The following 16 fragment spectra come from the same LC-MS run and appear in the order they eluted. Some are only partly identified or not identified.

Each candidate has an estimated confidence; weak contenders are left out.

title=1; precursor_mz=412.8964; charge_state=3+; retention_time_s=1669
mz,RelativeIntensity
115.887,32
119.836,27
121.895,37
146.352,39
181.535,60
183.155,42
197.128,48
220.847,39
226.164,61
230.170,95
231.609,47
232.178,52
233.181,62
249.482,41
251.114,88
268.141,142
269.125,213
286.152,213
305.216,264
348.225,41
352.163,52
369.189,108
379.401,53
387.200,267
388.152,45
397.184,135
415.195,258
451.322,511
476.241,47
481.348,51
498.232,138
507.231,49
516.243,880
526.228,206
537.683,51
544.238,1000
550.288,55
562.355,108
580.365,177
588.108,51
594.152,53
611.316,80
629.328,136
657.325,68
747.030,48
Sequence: EREEIEK(+304.21) [99%]
Formula: C46[13C]7H90N12[15N]2O19; Precursor mass error: -0.7 ppm; Matched intensity: 74%
What each peak is:
| m/z | ion |
|---|---|
| 544.238 | b4 |
| 516.243 | a4 |
| 451.322 | y1 |
| 387.200 | a3 |
| 305.216 | whole tag |
| 415.195 | b3 |
| 269.125 | b2-NH3 |
| 286.152 | b2 |
| 526.228 | b4-H2O |
| 580.365 | y2 |
| 268.141 | b2-H2O |
| 629.328 | a5 |
| 397.184 | b3-H2O |
| 562.355 | y2-H2O |
| 657.325 | b5 |
| 226.164 | y1++ |

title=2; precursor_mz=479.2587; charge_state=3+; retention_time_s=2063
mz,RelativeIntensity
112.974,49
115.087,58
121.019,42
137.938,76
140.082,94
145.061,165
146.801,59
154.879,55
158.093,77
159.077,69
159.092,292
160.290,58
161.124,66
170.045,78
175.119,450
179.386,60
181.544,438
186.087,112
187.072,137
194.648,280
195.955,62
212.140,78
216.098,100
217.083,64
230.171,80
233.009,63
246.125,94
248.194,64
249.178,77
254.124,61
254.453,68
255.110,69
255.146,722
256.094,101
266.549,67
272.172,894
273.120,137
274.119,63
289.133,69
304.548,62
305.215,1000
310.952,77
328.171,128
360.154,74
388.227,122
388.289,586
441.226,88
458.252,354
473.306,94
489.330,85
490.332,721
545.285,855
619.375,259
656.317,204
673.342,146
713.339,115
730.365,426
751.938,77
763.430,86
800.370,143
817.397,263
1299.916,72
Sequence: (+304.21)-KGESGQSWPR [90%]; alternatively K(+304.21)GESGQSWPR [5%]
The peaks do not settle the modification site.
Formula: C56[13C]7H99N17[15N]2O19; Precursor mass error: +0.2 ppm; Matched intensity: 72%; Organism: Mus musculus
What each peak is, assuming the first:
| m/z | ion |
|---|---|
| 305.215 | whole tag |
| 272.172 | y2 |
| 545.285 | y4 |
| 255.146 | y2-NH3 |
| 490.332 | b2 |
| 175.119 | y1 |
| 730.365 | y6 |
| 458.252 | y3 |
| 159.092 | Imm-W |
| 817.397 | y7 |
| 619.375 | b3 |
| 656.317 | y5-NH3 |
| 145.061 | int SG |
| 673.342 | y5 |
| 800.370 | y7-NH3 |
| 273.120 | int SGQ |
| 187.072 | int GE |
| 328.171 | y5-H2O++ |
| 713.339 | y6-NH3 |
| 186.087 | int GQ |
| 216.098 | int QS |
| 246.125 | int SW-CO |
| 473.306 | b2-NH3 |
| 441.226 | y3-NH3 |
| 763.430 | b5 |
| 158.093 | y1-NH3 |
| 360.154 | int SGQS |
| 255.110 | int SGQ-H2O |
| 159.077 | int GE-CO |
| 217.083 | int ES |
| 274.119 | int SW |

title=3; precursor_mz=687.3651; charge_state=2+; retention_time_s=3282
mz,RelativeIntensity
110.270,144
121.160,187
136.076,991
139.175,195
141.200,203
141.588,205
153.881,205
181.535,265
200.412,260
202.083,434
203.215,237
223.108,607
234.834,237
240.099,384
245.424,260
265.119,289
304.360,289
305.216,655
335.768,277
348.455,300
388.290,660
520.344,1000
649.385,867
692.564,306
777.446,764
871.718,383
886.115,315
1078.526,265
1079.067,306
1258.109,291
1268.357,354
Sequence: SK(+304.21)EQLNSYT [30%]
What each peak is:
| m/z | ion |
|---|---|
| 520.344 | b2 |
| 136.076 | Imm-Y |
| 649.385 | b3 |
| 777.446 | b4 |
| 305.216 | whole tag |
| 265.119 | y2-H2O |

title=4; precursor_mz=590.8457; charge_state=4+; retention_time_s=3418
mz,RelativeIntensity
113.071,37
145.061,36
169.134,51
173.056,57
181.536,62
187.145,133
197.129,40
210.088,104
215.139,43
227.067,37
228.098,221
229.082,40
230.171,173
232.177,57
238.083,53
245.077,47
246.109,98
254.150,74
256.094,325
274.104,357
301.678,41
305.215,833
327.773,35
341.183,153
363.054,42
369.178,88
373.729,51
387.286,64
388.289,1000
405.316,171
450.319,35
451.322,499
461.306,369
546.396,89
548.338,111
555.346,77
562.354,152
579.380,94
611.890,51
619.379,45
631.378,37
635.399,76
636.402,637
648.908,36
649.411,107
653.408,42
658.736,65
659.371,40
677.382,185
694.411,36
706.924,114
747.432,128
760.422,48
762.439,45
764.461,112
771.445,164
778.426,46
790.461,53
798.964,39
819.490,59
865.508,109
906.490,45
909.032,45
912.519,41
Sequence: DGTLK(+304.21)EDK(+304.21)TQGQK(+304.21) [99%]
Formula: C83[13C]21H177N21[15N]6O33; Precursor mass error: +0.3 ppm; Matched intensity: 54%; Organism: Mus musculus
What each peak is:
| m/z | ion |
|---|---|
| 305.215 | whole tag |
| 636.402 | y3 |
| 451.322 | y1 |
| 274.104 | b3 |
| 256.094 | b3-H2O |
| 677.382 | int K(+304.21)ED |
| 771.445 | y8++ |
| 562.354 | y2-NH3 |
| 747.432 | y4-NH3 |
| 706.924 | y7++ |
| 764.461 | y4 |
| 865.508 | y5 |
| 649.411 | y6++ |
| 246.109 | a3 |
| 579.380 | y2 |
| 369.178 | b4-H2O |
| 658.736 | y9+++ |
| 819.490 | b5 |
| 173.056 | b2 |
| 790.461 | int LK(+304.21)ED |
| 778.426 | int EDK(+304.21)T |
| 762.439 | y8-H2O++ |
| 619.379 | y3-NH3 |
| 659.371 | int K(+304.21)ED-H2O |
| 798.964 | b9++ |
| 145.061 | a2 |

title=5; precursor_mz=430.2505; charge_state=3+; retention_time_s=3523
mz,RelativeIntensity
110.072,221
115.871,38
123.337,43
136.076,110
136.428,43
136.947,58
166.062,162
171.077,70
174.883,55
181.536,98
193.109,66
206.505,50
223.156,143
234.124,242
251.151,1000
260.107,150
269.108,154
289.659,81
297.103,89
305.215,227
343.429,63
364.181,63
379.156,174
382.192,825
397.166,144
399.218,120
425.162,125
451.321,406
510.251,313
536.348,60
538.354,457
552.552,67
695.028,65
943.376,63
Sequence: LHMQLQSK(+304.21) [99%]
Formula: C50[13C]7H98N14[15N]2O15S; Precursor mass error: +0.2 ppm; Matched intensity: 68%; Organism: Mus musculus
What each peak is:
| m/z | ion |
|---|---|
| 251.151 | b2 |
| 382.192 | b3 |
| 538.354 | y2 |
| 451.321 | y1 |
| 510.251 | b4 |
| 305.215 | whole tag |
| 110.072 | Imm-H |
| 269.108 | int HM |
| 260.107 | int MQ |
| 397.166 | int HMQ |
| 223.156 | a2 |
| 364.181 | b3-H2O |

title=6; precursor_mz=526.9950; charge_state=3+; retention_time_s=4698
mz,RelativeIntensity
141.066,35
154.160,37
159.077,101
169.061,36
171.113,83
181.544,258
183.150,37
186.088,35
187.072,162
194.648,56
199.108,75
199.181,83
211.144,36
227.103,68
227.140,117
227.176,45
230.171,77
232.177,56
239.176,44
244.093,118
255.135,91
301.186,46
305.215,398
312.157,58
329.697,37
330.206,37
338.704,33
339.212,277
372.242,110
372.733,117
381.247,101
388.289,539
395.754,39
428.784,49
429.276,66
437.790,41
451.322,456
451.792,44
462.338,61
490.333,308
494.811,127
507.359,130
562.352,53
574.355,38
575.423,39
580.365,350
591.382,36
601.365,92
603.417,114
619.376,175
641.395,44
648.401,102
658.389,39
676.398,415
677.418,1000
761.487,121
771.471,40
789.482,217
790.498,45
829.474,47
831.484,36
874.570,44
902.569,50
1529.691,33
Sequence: LGEGK(+304.21)LPEK(+304.21) [99%]
Formula: C59[13C]14H125N13[15N]4O20; Precursor mass error: -0.4 ppm; Matched intensity: 53%; Organism: Mus musculus
What each peak is:
| m/z | ion |
|---|---|
| 677.418 | y3 |
| 451.322 | y1 |
| 676.398 | int GEGK(+304.21) |
| 305.215 | whole tag |
| 580.365 | y2 |
| 339.212 | y3++ |
| 789.482 | b5 |
| 619.376 | int EGK(+304.21) |
| 761.487 | a5 |
| 244.093 | int GEG |
| 603.417 | int GK(+304.21)L |
| 601.365 | int EGK(+304.21)-H2O |
| 171.113 | b2 |
| 562.352 | y2-H2O |
| 902.569 | b6 |
| 790.498 | y4 |
| 451.792 | b6++ |
| 874.570 | a6 |
| 771.471 | b5-H2O |
| 395.754 | y4++ |
| 330.206 | y3-H2O++ |

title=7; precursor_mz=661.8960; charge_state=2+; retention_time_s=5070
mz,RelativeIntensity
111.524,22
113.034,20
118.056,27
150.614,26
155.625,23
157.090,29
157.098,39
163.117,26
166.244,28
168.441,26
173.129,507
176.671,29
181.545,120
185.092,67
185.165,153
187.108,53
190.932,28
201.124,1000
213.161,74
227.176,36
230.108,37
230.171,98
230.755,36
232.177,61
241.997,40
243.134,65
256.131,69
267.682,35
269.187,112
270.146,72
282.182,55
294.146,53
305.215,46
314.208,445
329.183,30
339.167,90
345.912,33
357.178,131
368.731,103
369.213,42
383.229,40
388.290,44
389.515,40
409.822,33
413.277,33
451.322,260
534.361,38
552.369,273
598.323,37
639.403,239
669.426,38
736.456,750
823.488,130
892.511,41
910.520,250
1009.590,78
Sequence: SLLVSSPSTK(+304.21) [99%]
Formula: C52[13C]7H104N12[15N]2O19; Precursor mass error: -0.2 ppm; Matched intensity: 72%; Organism: Mus musculus
What each peak is:
| m/z | ion |
|---|---|
| 201.124 | b2 |
| 736.456 | y4 |
| 173.129 | a2 |
| 314.208 | b3 |
| 552.369 | y2 |
| 451.322 | y1 |
| 910.520 | y6 |
| 639.403 | y3 |
| 185.165 | int LV-CO |
| 823.488 | y5 |
| 1009.590 | y7 |
| 213.161 | int LV |
| 185.092 | int SP |
| 187.108 | int VS |
| 305.215 | whole tag |
| 892.511 | y6-H2O |
| 157.098 | int SP-CO |
| 534.361 | y2-H2O |
| 227.176 | int LL |
| 413.277 | b4 |

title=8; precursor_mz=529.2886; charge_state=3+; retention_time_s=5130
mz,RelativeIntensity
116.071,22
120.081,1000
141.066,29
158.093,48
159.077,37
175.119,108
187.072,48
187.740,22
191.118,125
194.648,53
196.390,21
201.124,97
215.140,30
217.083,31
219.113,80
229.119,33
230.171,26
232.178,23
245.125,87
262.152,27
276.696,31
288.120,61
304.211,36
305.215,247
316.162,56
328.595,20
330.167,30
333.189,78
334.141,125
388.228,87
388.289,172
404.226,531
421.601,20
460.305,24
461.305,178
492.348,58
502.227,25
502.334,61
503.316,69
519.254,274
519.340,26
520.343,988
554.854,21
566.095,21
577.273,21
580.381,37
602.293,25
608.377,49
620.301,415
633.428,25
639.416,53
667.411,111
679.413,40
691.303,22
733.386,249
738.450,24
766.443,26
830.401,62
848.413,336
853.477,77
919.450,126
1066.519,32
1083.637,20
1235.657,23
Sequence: SK(+304.21)FADLTDAASR [99%]
Formula: C62[13C]7H113N17[15N]2O23; Precursor mass error: +0.5 ppm; Matched intensity: 86%; Organism: Mus musculus
What each peak is:
| m/z | ion |
|---|---|
| 120.081 | Imm-F |
| 520.343 | b2 |
| 404.226 | y4 |
| 620.301 | y6 |
| 848.413 | y8 |
| 519.254 | y5 |
| 733.386 | y7 |
| 305.215 | whole tag |
| 919.450 | y9 |
| 334.141 | int FAD |
| 191.118 | int FA-CO |
| 667.411 | b3 |
| 175.119 | y1 |
| 201.124 | int DL-CO |
| 245.125 | y2-NH3 |
| 219.113 | int FA |
| 333.189 | y3 |
| 853.477 | b5 |
| 503.316 | b2-NH3 |
| 830.401 | y8-H2O |
| 288.120 | int TDA |
| 502.334 | b2-H2O |
| 492.348 | a2 |
| 316.162 | y3-NH3 |
| 639.416 | a3 |
| 187.072 | int AD |
| 158.093 | y1-NH3 |
| 159.077 | int AS |
| 580.381 | int K(+304.21)F |
| 229.119 | int DL |
| 1066.519 | y10 |
| 217.083 | int TD |
| 330.167 | int DLT |
| 215.140 | int LT |
| 141.066 | int AS-H2O |
| 262.152 | y2 |
| 766.443 | int K(+304.21)FAD |
| 502.227 | y5-NH3 |
| 602.293 | y6-H2O |
| 738.450 | b4 |
| 1235.657 | b9-H2O |

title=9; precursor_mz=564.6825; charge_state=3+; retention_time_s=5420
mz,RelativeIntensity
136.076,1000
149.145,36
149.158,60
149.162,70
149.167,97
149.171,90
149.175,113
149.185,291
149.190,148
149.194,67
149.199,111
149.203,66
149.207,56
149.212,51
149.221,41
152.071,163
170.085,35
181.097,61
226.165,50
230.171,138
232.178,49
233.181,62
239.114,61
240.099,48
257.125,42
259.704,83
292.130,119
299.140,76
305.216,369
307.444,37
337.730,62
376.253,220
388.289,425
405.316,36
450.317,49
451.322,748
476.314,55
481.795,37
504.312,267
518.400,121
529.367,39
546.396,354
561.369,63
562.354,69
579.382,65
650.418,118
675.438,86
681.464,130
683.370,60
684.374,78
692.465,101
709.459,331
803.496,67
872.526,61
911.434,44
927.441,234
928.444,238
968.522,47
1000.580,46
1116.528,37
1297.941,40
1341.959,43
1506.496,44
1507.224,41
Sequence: K(+304.21)LYYQQLK(+304.21) [45%]; alternatively K(+304.21)LYYQLQK(+304.21) [10%]
These differ by one swap of neighbours.
What each peak is, assuming the first:
| m/z | ion |
|---|---|
| 136.076 | Imm-Y |
| 451.322 | y1 |
| 305.216 | whole tag |
| 546.396 | b2 |
| 709.459 | b3 |
| 681.464 | a3 |
| 518.400 | a2 |
| 692.465 | y3 |
| 675.438 | y3-NH3 |
| 803.496 | y4-NH3 |
| 872.526 | b4 |
| 226.165 | y1++ |
| 1000.580 | b5 |
| 529.367 | b2-NH3 |
| 405.316 | a1 |

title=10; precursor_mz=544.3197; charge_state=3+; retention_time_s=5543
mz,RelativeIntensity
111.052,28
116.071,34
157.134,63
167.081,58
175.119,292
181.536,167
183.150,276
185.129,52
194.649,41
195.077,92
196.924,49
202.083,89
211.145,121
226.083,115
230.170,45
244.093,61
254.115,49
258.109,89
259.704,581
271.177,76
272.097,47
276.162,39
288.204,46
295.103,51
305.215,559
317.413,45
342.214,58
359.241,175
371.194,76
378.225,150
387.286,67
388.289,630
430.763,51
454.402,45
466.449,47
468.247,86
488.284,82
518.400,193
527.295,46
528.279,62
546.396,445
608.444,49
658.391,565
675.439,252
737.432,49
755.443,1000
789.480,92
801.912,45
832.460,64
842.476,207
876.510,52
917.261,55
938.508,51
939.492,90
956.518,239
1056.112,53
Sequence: K(+304.21)LENSPLGEALR [60%]; alternatively (+304.21)-KLENSPLGEALR [35%]
The peaks do not settle the modification site.
Organism: Mus musculus
What each peak is, assuming the first:
| m/z | ion |
|---|---|
| 755.443 | y7 |
| 658.391 | y6 |
| 305.215 | whole tag |
| 546.396 | b2 |
| 175.119 | y1 |
| 183.150 | int PL-CO |
| 675.439 | b3 |
| 956.518 | y9 |
| 842.476 | y8 |
| 518.400 | a2 |
| 359.241 | y3 |
| 378.225 | y7++ |
| 211.145 | int PL |
| 226.083 | int EN-H2O |
| 789.480 | b4 |
| 939.492 | y9-NH3 |
| 202.083 | int NS |
| 258.109 | int GEA |
| 468.247 | int PLGEA |
| 488.284 | y4 |
| 371.194 | int LGEA |
| 271.177 | y2-NH3 |
| 157.134 | int AL-CO |
| 528.279 | y5-NH3 |
| 244.093 | int EN |
| 342.214 | y3-NH3 |
| 185.129 | int AL |
| 876.510 | b5 |
| 938.508 | y9-H2O |
| 737.432 | y7-H2O |
| 527.295 | y5-H2O |
| 288.204 | y2 |

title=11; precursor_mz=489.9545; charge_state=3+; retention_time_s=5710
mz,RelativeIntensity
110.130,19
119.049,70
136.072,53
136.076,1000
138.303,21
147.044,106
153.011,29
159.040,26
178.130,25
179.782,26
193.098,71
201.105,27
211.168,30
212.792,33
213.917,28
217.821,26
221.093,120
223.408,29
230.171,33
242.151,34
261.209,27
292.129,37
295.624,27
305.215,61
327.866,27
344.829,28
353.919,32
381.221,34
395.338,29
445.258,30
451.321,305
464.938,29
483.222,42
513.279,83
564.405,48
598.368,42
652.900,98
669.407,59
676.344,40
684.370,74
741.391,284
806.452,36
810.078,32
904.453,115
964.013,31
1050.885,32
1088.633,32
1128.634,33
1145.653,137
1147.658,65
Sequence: YGAIRDIDLK(+304.21) [99%]
Formula: C60[13C]7H111N15[15N]2O19; Precursor mass error: -0.1 ppm; Matched intensity: 51%; Organism: Mus musculus
What each peak is:
| m/z | ion |
|---|---|
| 136.076 | Imm-Y |
| 451.321 | y1 |
| 221.093 | b2 |
| 904.453 | b8 |
| 652.900 | y9++ |
| 193.098 | a2 |
| 305.215 | whole tag |
| 564.405 | y2 |
| 676.344 | b6 |
| 292.129 | b3 |
| 242.151 | int GAI |

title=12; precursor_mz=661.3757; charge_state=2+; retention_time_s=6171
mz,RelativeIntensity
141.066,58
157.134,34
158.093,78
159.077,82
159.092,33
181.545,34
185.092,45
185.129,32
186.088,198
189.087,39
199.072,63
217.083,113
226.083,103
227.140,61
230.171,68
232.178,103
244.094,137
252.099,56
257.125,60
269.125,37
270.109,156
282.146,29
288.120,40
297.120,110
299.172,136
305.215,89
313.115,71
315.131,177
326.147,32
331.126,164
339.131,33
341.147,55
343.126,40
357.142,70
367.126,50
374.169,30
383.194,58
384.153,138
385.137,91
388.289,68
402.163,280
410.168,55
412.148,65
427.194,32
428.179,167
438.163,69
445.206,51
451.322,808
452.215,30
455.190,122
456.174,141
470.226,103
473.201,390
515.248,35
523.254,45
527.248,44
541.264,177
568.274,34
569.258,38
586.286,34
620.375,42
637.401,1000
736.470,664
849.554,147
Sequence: ASENAIVWK(+304.21) [99%]
Formula: C54[13C]7H97N13[15N]2O17; Precursor mass error: +0.5 ppm; Matched intensity: 77%; Organism: Mus musculus
What each peak is:
| m/z | ion |
|---|---|
| 637.401 | y2 |
| 451.322 | y1 |
| 736.470 | y3 |
| 473.201 | b5 |
| 402.163 | b4 |
| 186.088 | int NA |
| 315.131 | int ENA |
| 331.126 | int SEN |
| 270.109 | b3-H2O |
| 849.554 | y4 |
| 456.174 | b5-NH3 |
| 384.153 | b4-H2O |
| 244.094 | int EN |
| 299.172 | int NAI |
| 455.190 | b5-H2O |
| 217.083 | int SE |
| 297.120 | int ENA-H2O |
| 226.083 | int EN-H2O |
| 385.137 | b4-NH3 |
| 305.215 | whole tag |
| 159.077 | b2 |
| 158.093 | int NA-CO |
| 313.115 | int SEN-H2O |
| 199.072 | int SE-H2O |
| 141.066 | b2-H2O |
| 445.206 | a5 |
| 620.375 | y2-NH3 |
| 288.120 | b3 |
| 189.087 | int SE-CO |
| 569.258 | b6-NH3 |
| 157.134 | int AI-CO |
| 568.274 | b6-H2O |
| 586.286 | b6 |
| 159.092 | Imm-W |
| 185.129 | int AI |
| 374.169 | a4 |

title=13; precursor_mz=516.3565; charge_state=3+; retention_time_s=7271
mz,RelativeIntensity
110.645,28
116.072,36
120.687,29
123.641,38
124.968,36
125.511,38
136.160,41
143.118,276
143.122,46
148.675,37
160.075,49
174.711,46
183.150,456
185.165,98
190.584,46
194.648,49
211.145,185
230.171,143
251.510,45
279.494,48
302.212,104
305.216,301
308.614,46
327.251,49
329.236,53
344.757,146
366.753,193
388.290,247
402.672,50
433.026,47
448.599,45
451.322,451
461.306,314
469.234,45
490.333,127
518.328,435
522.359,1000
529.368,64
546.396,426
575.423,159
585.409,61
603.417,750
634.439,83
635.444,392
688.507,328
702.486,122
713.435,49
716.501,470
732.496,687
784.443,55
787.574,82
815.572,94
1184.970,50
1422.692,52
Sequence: LK(+304.21)GIVPLAK(+304.21) [99%]
Formula: C61[13C]14H133N13[15N]4O16; Precursor mass error: +0.6 ppm; Matched intensity: 69%; Organism: Mus musculus
What each peak is:
| m/z | ion |
|---|---|
| 522.359 | y2 |
| 603.417 | b3 |
| 732.496 | y4 |
| 716.501 | b4 |
| 183.150 | int PL-CO |
| 451.322 | y1 |
| 546.396 | b2 |
| 635.444 | y3 |
| 688.507 | a4 |
| 305.216 | whole tag |
| 366.753 | y4++ |
| 211.145 | int PL |
| 575.423 | a3 |
| 490.333 | int K(+304.21)G |
| 702.486 | int K(+304.21)GIV |
| 302.212 | b3++ |
| 815.572 | b5 |
| 787.574 | a5 |
| 529.368 | b2-NH3 |
| 585.409 | b3-H2O |

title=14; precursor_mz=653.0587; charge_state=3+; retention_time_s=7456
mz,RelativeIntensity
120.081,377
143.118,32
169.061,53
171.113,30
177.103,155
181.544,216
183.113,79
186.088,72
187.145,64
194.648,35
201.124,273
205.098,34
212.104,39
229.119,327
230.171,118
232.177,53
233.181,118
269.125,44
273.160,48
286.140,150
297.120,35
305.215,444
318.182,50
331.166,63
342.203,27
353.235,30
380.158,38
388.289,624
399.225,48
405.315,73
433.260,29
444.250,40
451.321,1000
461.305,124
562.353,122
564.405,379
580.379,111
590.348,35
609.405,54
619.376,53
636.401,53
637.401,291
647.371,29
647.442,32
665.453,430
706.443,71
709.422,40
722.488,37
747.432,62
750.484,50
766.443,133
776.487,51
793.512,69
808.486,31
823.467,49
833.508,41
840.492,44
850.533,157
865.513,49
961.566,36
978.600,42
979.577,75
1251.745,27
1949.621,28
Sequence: LDLGFK(+304.21)EGQTIK(+304.21) [99%]
Formula: C77[13C]14H151N17[15N]4O25; Precursor mass error: +0.1 ppm; Matched intensity: 69%; Organism: Mus musculus
What each peak is:
| m/z | ion |
|---|---|
| 451.321 | y1 |
| 305.215 | whole tag |
| 665.453 | y3 |
| 564.405 | y2 |
| 120.081 | Imm-F |
| 229.119 | b2 |
| 637.401 | int GFK(+304.21) |
| 201.124 | a2 |
| 850.533 | y5 |
| 177.103 | int GF-CO |
| 286.140 | int DLG |
| 766.443 | int GFK(+304.21)E |
| 562.353 | int K(+304.21)E |
| 580.379 | int FK(+304.21) |
| 979.577 | y6 |
| 186.088 | int GQ |
| 706.443 | y7++ |
| 793.512 | y4 |
| 747.432 | int K(+304.21)EGQ |
| 619.376 | int K(+304.21)EG |
| 776.487 | y4-NH3 |
| 750.484 | int LGFK(+304.21) |
| 318.182 | int LGF |
| 399.225 | b4 |
| 978.600 | b6 |
| 833.508 | y5-NH3 |
| 709.422 | int FK(+304.21)E |
| 961.566 | b6-NH3 |
| 205.098 | int GF |
| 143.118 | int LG-CO |
| 647.442 | y3-H2O |
| 808.486 | y9++ |
| 171.113 | int LG |
| 342.203 | b3 |

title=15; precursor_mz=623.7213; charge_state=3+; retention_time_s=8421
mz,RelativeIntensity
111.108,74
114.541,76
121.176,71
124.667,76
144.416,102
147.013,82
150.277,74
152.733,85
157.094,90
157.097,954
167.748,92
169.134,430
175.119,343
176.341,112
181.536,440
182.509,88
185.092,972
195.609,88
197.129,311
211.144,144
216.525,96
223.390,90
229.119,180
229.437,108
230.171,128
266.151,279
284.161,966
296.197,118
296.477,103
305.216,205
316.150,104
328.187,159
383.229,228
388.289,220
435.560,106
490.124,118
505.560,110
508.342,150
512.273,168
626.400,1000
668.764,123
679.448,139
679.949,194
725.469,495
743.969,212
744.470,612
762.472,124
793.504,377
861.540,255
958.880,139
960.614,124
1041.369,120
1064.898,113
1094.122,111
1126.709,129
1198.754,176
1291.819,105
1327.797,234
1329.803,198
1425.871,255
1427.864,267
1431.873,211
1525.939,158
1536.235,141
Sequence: SPVVELSK(+304.21)VPLIQR [99%]
Formula: C79[13C]7H150N20[15N]2O23; Precursor mass error: +0.1 ppm; Matched intensity: 56%; Organism: Mus musculus
What each peak is:
| m/z | ion |
|---|---|
| 626.400 | y5 |
| 185.092 | b2 |
| 284.161 | b3 |
| 157.097 | a2 |
| 725.469 | y6 |
| 169.134 | int PV-CO |
| 793.504 | y11++ |
| 175.119 | y1 |
| 197.129 | int PV |
| 266.151 | b3-H2O |
| 383.229 | b4 |
| 743.969 | y10++ |
| 305.216 | whole tag |
| 679.949 | y9++ isotope |
| 229.119 | int VE |
| 512.273 | b5 |
| 328.187 | int VVE |
| 211.144 | int PL |
| 679.448 | y9++ |
| 762.472 | int ELSK(+304.21) |
| 296.197 | int PVV |

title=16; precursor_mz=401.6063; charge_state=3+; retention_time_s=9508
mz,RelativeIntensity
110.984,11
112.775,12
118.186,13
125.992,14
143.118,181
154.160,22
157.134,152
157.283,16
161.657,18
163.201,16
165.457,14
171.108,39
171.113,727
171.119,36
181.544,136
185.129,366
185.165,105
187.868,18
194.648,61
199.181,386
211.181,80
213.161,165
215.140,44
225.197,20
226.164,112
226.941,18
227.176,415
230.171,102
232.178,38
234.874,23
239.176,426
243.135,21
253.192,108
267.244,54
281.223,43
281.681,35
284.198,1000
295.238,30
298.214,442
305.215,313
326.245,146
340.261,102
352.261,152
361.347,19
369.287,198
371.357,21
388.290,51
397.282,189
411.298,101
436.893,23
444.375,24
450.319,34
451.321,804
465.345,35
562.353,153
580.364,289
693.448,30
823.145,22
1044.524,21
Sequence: VALLLLEK(+304.21) [99%]
Formula: C51[13C]7H104N10[15N]2O14; Precursor mass error: +0.0 ppm; Matched intensity: 73%
What each peak is:
| m/z | ion |
|---|---|
| 284.198 | b3 |
| 451.321 | y1 |
| 171.113 | b2 |
| 298.214 | int ALL |
| 227.176 | int LL |
| 199.181 | int LL-CO |
| 185.129 | int AL |
| 305.215 | whole tag |
| 580.364 | y2 |
| 369.287 | a4 |
| 397.282 | b4 |
| 143.118 | a2 |
| 562.353 | y2-H2O |
| 157.134 | int AL-CO |
| 226.164 | y1++ |
| 340.261 | int LLL |
| 411.298 | int ALLL |
| 215.140 | int LE-CO |
| 281.681 | y2-H2O++ |
| 693.448 | y3 |
| 243.135 | int LE |

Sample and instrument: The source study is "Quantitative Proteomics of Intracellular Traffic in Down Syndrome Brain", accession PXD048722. Organism: Mus musculus. Cortex synaptic (Triton-insoluble) fraction; urea/thiourea extraction, barocycler trypsin digestion, TMTpro 16plex labelling, high-pH reversed-phase fractionation with concatenation; nanoLC C18 on Orbitrap Eclipse with FAIMS (CV -45/-60/-75), HCD MS2. Sample details: strain: Ts65Dn x B6C3F1 offspring; material: cerebral cortex synaptic fraction; extract: Triton-insoluble synaptic fraction. Enzymatic digestion was performed using trypsin.